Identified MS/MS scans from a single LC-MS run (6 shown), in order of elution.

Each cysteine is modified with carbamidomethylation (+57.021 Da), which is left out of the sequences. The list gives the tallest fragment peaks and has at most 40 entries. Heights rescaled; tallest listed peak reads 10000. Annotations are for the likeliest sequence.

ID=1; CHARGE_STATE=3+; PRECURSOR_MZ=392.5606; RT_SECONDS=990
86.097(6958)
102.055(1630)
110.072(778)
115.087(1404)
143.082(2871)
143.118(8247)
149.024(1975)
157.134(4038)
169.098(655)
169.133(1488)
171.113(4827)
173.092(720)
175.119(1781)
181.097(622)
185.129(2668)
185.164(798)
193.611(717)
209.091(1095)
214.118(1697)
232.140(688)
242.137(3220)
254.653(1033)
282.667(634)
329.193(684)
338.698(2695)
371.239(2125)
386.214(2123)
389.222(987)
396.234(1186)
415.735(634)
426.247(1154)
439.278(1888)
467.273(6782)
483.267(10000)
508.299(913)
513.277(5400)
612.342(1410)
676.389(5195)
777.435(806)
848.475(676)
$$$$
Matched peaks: 175.119 (y1) | 426.247 (y4) | 513.277 (y5) | 612.342 (y6) | 396.234 (b4) | 467.273 (b5) | 282.667 (b6^2) | 439.278 (a5)
Call: RAPAAPVSGPPR
Assignment confidence: 0.99
Backbone bonds with an ion: 6 of 11
Protein: ABC transporter ATP-binding protein (FRAAL1581, Q0RQD9)
Protein's organism: Frankia alni
Observed mass: 1174.660 Da

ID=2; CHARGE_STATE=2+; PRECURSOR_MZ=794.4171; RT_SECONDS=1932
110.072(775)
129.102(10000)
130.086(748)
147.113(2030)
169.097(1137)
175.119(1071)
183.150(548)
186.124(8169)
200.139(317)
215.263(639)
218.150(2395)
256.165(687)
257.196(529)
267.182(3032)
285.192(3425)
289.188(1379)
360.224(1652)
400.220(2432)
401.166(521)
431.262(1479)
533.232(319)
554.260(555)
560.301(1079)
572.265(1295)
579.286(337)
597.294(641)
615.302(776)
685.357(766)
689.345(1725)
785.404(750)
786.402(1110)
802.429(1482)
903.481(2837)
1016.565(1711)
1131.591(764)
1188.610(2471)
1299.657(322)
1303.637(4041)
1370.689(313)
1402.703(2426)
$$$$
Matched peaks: 147.113 (y1) | 218.150 (y2) | 289.188 (y3) | 360.224 (y4) | 431.262 (y5) | 560.301 (y6) | 689.345 (y7) | 802.429 (y8) | 903.481 (y9) | 1016.565 (y10) | 1131.591 (y11) | 1188.610 (y12) | 1303.637 (y13) | 1402.703 (y14) | 186.124 (b2) | 285.192 (b3) | 400.220 (b4) | 572.265 (b6) | 685.357 (b7) | 786.402 (b8) | 579.286 (b11^2) | 1299.657 (b13) | 1370.689 (b14) | 129.102 (y1-H2O) | 130.086 (y1-NH3) | 200.139 (y2-H2O) | 169.097 (b2-NH3) | 267.182 (b3-H2O) | 554.260 (b6-H2O) | 257.196 (a3) | 785.404 (parent-H2O^2) | 401.166 (int(DGDL))
Call: GKVDGDLTIEEAAAAK
Assignment confidence: 0.99
Backbone bonds with an ion: 14 of 15
Protein: Acyl-CoA dehydrogenase, long-chain specific (LCAD) (FRAAL2362, Q0RN78)
Protein's organism: Frankia alni
Observed mass: 1586.820 Da

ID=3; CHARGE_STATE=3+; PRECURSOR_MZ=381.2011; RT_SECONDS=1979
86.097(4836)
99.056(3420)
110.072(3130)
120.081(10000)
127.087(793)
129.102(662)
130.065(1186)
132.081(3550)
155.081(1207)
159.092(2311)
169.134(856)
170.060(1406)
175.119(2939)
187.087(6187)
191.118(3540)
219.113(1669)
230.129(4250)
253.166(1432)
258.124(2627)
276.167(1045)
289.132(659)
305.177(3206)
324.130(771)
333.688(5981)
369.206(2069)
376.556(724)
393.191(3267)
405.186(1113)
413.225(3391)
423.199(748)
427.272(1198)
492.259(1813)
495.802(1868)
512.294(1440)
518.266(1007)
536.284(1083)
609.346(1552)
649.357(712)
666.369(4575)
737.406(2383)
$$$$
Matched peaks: 175.119 (y1) | 276.167 (y2) | 413.225 (y3) | 512.294 (y4) | 609.346 (y5) | 305.177 (y5^2) | 666.369 (y6) | 333.688 (y6^2) | 737.406 (y7) | 369.206 (y7^2) | 258.124 (b2) | 230.129 (a2) | 127.087 (int(GP-CO)) | 155.081 (int(GP)) | 191.118 (int(FA-CO)) | 219.113 (int(FA)) | 110.072 (Imm-H) | 120.081 (Imm-F) | 159.092 (Imm-W)
Call: AWFAGPVHTR
Assignment confidence: 0.99
Backbone bonds with an ion: 8 of 9
Protein: Oxidoreductase (FRAAL4380, Q0RHK4)
Protein's organism: Frankia alni
Observed mass: 1140.581 Da

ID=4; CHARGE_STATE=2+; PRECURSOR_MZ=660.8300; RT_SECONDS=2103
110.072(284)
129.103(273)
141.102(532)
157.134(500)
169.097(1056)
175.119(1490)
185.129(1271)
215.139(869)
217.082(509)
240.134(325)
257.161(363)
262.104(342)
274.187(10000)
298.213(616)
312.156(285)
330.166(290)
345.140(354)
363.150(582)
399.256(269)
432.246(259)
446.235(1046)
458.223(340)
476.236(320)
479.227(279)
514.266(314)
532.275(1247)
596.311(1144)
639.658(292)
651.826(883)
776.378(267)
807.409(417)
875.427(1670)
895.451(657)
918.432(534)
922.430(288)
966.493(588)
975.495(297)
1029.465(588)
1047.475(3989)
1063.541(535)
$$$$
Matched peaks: 175.119 (y1) | 274.187 (y2) | 446.235 (y4) | 807.409 (y7) | 922.430 (y8) | 596.311 (y10^2) | 514.266 (b4) | 875.427 (b7) | 1047.475 (b9) | 257.161 (y2-NH3) | 1029.465 (b9-H2O) | 215.139 (a2) | 651.826 (parent-H2O^2)
Call: EIRDFVDGDVR
Assignment confidence: 0.99
Backbone bonds with an ion: 6 of 10
Protein: Phenylalanine--tRNA ligase alpha subunit (pheS, Q0RFA3)
Protein's organism: Frankia alni
Observed mass: 1319.645 Da

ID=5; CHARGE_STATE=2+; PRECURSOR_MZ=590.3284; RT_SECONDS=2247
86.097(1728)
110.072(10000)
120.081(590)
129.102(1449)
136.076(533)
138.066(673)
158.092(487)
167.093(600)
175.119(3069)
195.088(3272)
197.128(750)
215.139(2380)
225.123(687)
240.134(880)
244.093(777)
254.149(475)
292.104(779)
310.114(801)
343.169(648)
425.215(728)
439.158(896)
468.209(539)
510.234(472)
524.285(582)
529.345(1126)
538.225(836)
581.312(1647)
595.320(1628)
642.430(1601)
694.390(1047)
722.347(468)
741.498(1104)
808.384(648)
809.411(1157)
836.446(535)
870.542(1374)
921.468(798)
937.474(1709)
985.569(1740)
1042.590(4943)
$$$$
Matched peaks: 175.119 (y1) | 529.345 (y5) | 642.430 (y6) | 741.498 (y7) | 870.542 (y8) | 985.569 (y9) | 1042.590 (y10) | 195.088 (b2) | 310.114 (b3) | 439.158 (b4) | 538.225 (b5) | 722.347 (b7) | 158.092 (y1-NH3) | 292.104 (b3-H2O) | 167.093 (a2) | 510.234 (a5) | 86.097 (Imm-L/I) | 110.072 (Imm-H)
Call: HGDEVIAVLAR
Assignment confidence: 0.99
Backbone bonds with an ion: 8 of 10
Protein: histidine kinase (FRAAL6000, Q0RD49)
Protein's organism: Frankia alni
Observed mass: 1178.642 Da

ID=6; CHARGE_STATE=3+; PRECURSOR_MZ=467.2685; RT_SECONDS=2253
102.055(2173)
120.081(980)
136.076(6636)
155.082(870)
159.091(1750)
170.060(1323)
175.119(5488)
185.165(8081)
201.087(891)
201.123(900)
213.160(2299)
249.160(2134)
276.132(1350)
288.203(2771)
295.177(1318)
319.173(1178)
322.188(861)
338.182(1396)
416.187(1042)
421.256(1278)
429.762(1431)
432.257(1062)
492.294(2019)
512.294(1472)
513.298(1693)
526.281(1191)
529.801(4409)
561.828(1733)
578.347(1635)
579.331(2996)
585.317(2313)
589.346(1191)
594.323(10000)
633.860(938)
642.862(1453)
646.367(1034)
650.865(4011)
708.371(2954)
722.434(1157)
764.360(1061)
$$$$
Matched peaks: 175.119 (y1) | 429.762 (y7^2) | 529.801 (y9^2) | 594.323 (y10^2) | 650.865 (y11^2) | 213.160 (b2) | 585.317 (y10-H2O^2) | 185.165 (a2) | 201.087 (int(EA)) | 201.123 (int(SL)) | 102.055 (Imm-E)
Call: VLEAESLVEVRR
Assignment confidence: 0.90
Backbone bonds with an ion: 5 of 11
Protein: Transcriptional regulator (GntR-family) (FRAAL4852, Q0RG96)
Protein's organism: Frankia alni
Observed mass: 1398.784 Da

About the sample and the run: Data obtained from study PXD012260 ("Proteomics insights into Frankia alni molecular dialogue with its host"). Source organism: Frankia alni ACN14a. Experimental condition: strain: ACN14a. Protease for the digest: trypsin. The experiment used Q Exactive as its mass spectrometer.